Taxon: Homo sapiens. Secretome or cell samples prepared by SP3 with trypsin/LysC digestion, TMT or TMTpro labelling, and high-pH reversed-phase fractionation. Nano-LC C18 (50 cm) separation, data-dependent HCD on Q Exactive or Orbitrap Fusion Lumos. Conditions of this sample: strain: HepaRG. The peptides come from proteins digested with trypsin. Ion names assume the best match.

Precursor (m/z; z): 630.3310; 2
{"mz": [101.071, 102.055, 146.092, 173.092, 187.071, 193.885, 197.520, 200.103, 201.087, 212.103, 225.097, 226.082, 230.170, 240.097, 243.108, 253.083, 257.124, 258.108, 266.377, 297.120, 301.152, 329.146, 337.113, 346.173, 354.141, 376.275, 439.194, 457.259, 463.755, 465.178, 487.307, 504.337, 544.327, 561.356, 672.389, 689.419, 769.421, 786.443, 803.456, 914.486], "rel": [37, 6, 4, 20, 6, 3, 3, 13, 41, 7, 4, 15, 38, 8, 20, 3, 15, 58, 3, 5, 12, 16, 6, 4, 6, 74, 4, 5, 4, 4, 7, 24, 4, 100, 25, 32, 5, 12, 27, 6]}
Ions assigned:
y1: 376.275
y2: 504.337
y3: 561.356
y4: 689.419
y5: 803.456
b2: 201.087
b3: 258.108
b4: 329.146
y2-NH3: 487.307
y3-NH3: 544.327
y4-NH3: 672.389
y6-NH3: 914.486
b3-H2O: 240.097
b5-H2O: 439.194
a2: 173.092
a4: 301.152
internal-EG: 187.071
internal-AQ: 200.103
internal-QN: 243.108
internal-GAQ: 257.124
imm. Q: 101.071
imm. E: 102.055
intact tag: 230.170
Best match: AEGAQNQGQK(tmt), probability 99%
Mods: a TMT 6/10/11-plex tag on K10
Error: +0.5 ppm
Explained intensity: 86%
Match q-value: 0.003
Protein's organism: Homo sapiens
Residues whose order the peaks leave open: A1-E2